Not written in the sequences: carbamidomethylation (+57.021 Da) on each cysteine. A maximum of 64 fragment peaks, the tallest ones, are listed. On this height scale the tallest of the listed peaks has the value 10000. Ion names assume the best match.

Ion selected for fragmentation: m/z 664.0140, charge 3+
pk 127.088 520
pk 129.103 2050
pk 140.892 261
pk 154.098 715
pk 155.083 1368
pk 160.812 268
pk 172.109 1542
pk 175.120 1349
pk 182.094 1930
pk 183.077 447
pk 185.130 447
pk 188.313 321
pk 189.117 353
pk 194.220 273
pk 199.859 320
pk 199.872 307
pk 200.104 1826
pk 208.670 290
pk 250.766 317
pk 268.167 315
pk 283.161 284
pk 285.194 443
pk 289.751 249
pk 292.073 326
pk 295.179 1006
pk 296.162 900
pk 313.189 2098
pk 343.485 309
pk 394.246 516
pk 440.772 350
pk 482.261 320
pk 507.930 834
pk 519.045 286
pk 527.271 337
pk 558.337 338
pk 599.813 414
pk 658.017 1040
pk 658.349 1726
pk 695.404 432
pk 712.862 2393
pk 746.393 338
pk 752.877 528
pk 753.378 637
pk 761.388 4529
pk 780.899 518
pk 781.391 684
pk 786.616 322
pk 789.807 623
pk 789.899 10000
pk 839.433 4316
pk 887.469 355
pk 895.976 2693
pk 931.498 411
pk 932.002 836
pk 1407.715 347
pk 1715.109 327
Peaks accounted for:
int. GP-CO	127.088
int. GP	155.083
a2	172.109
y1	175.120
b2-H2O	182.094
b2-NH3	183.077
int. AL	185.130
b2	200.104
a3	285.194
b3-H2O	295.179
b3-NH3	296.162
b3	313.189
b4-H2O	394.246
y9-NH3++	482.261
y6	558.337
y11++	599.813
precursor-H2O+++	658.017
precursor-NH3+++	658.349
y7	695.404
y13++	712.862
y14-NH3++	752.877
y14-NH3++ M+1	753.378
y14++	761.388
y15-H2O++	780.899
y15-NH3++	781.391
y15++	789.899
y16++	839.433
y17-NH3++	887.469
y17++	895.976
y18++	931.498
y18++ M+1	932.002
Ranking:
- QALVGPPESMREHAVAAAR, confident
Elemental formula: C84H140N28O26S
Precursor error: -0.6 ppm
Explained intensity: 81%
Backbone bonds with an ion: 10 of 18
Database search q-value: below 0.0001
Residues whose order the peaks leave open: P7-E8, S9-E12, A14-A18

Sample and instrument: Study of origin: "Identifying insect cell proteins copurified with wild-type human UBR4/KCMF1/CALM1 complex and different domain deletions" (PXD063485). The origin of the sample is Trichoplusia ni. Recorded for this sample: strain: High Five cells; material: purified recombinant human UBR4/KCMF1/CALM1 complex with copurified insect proteins; extract: HisTrap affinity and size-exclusion purification. Digestion was done with trypsin. Acquired on Orbitrap Exploris 480 with HCD.